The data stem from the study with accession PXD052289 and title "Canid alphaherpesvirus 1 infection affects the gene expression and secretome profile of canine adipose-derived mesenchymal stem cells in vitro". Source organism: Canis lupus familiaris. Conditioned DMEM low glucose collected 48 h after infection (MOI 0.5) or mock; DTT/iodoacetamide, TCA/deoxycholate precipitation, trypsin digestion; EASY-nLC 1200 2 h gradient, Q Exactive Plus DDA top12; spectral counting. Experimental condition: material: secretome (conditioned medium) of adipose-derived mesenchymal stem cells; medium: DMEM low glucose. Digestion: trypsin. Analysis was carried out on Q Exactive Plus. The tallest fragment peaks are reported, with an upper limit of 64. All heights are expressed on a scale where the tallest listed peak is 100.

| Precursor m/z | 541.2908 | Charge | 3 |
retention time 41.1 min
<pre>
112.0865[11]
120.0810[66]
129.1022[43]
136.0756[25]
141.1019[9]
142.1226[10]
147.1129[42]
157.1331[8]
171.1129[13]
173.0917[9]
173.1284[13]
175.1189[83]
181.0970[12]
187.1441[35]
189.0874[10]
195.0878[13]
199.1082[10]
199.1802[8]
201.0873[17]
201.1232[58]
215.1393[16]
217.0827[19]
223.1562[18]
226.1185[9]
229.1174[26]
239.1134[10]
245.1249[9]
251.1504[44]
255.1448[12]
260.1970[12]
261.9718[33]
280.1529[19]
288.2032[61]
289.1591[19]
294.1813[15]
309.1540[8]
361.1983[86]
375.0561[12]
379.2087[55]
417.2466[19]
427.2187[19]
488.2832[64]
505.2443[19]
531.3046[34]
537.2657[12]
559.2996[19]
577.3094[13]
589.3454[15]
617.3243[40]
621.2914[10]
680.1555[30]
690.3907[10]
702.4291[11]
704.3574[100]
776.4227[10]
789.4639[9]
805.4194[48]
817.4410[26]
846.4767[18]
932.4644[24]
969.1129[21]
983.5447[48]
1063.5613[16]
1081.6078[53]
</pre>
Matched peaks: 175.1189 = y1 +R, 288.2032 = y2 +L, 417.2466 = y3 +E, 488.2832 = y4 +A, 617.3243 = y5 +E, 704.3574 = y6 +S, 817.4410 = y7 +L, 932.4644 = y8 +D, 251.1504 = b2 +HL, 379.2087 = b3 +Q, 577.3094 = b5 +PT, 289.1591 = b5²⁺, 690.3907 = b6 +L, 805.4194 = b7 +D, 361.1983 = b3-H2O, 559.2996 = b5-H2O, 280.1529 = b5-H2O²⁺, 223.1562 = a2, 171.1129 = internal-PT-CO, 173.0917 = internal-EA-CO, 173.1284 = internal-LS-CO, 181.0970 = internal-PT-H2O, 187.1441 = internal-TL-CO, 189.0874 = internal-SE-CO, 199.1082 = internal-PT, 201.0873 = internal-EA, 201.1232 = internal-LS, 215.1393 = internal-TL, 217.0827 = internal-SE, 226.1185 = internal-QP, 229.1174 = internal-LD, 427.2187 = internal-PTLD, 112.0865 = Imm-R-NH3
Assignment: HLQPTLDLSEAELR (prob. 99%)
Molecular formula: C70H116N20O24 | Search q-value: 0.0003 | Precursor neutral mass: 1620.851 Da | Residues the ladder does not order: H1-L2, P4-T5